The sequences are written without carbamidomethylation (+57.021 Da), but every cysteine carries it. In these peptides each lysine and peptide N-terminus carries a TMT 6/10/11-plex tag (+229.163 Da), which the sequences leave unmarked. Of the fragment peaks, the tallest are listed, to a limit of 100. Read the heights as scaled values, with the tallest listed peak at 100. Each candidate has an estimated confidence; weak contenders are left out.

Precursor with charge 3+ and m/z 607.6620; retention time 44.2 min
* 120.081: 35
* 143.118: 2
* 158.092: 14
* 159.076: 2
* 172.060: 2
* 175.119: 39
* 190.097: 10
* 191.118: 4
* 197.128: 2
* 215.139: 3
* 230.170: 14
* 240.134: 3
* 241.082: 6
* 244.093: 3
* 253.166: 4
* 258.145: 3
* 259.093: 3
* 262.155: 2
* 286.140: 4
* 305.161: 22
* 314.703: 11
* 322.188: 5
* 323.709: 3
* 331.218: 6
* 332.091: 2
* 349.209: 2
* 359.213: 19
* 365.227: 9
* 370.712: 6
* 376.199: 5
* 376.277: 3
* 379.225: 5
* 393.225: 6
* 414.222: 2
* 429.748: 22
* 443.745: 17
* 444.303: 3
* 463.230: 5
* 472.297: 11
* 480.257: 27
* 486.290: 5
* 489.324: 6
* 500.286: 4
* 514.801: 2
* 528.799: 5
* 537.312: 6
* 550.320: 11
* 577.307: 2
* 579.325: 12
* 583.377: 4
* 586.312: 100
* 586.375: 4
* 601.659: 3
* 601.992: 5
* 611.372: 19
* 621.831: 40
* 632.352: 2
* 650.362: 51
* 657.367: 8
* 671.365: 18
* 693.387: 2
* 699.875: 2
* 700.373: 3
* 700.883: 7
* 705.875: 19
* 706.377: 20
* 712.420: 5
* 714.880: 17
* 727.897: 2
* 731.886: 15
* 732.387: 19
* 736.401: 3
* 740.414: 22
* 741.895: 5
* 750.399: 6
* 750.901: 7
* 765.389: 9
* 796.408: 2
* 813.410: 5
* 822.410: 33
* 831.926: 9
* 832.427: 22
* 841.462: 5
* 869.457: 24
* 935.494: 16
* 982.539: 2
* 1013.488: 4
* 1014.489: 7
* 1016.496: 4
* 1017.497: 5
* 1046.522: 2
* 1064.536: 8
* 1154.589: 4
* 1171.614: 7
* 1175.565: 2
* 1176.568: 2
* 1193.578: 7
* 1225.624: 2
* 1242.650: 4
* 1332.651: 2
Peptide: ELREELGDAVSAFR
Chance of being right: 99%
Calculated mass: 1819.9631 Da
Error: +0.6 ppm
Share of listed intensity explained: 79%
Observed mass: 1819.964 Da
Order not shown by the fragments: none
Ions assigned: {"F immonium": 120.081, "y1-NH3": 158.092, "internal SA": 159.076, "y1": 175.119, "intact tag": 230.170, "internal AVS-H2O": 240.134, "internal EE-H2O": 241.082, "internal GDA": 244.093, "internal AVS": 258.145, "internal EE": 259.093, "internal LGD": 286.140, "y2-NH3": 305.161, "b3++": 314.703, "y2": 322.188, "a1": 331.218, "b1": 359.213, "b4-NH3++": 370.712, "y3-NH3": 376.199, "b4++": 379.225, "y3": 393.225, "b5++": 443.745, "a2": 444.303, "y4-NH3": 463.230, "b2": 472.297, "y4": 480.257, "b6++": 500.286, "b7++": 528.799, "b8-H2O++": 577.307, "y5": 579.325, "b8++": 586.312, "parent-H2O+++": 601.659, "parent-NH3+++": 601.992, "b3-NH3": 611.372, "b9++": 621.831, "y6-H2O": 632.352, "y6": 650.362, "b10++": 671.365, "b11-H2O++": 705.875, "b11-H2O++ iso1": 706.377, "b11++": 714.880, "y13++": 731.886, "y13++ iso1": 732.387, "b4-NH3": 740.414, "b12++": 750.399, "b12++ iso1": 750.901, "y7": 765.389, "y8": 822.410, "b5-NH3": 869.457, "y9": 935.494, "b6-NH3": 982.539, "y10-H2O": 1046.522, "y10": 1064.536, "b8-NH3": 1154.589, "b8": 1171.614, "y11-H2O": 1175.565, "y11-H2O iso1": 1176.568, "y11": 1193.578, "b9-NH3": 1225.624, "b9": 1242.650, "y12-NH3": 1332.651}

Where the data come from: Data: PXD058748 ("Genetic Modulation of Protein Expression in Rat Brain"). The sample derives from Rattus norvegicus. Experimental condition: material: whole brain. The protease here was trypsin. The measurements used Orbitrap Fusion as the mass spectrometer and HCD for fragmentation.